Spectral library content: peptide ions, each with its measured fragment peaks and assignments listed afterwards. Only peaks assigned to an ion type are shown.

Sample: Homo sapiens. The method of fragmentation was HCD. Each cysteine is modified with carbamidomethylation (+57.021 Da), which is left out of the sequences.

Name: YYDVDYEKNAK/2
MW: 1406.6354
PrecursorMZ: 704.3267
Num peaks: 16
129.102 452 y1-H2O
130.086 90 y1-NH3
136.076 999 imm Y
147.113 186 y1
201.124 63 y2-NH3
279.098 111 int. YD
299.140 458 a2
327.134 145 b2
332.194 87 y3
442.161 204 b3
460.290 92 y4
752.399 80 y6
867.423 184 y7
966.489 130 y8
1081.515 275 y9
1244.581 68 y10
Conf.: 99%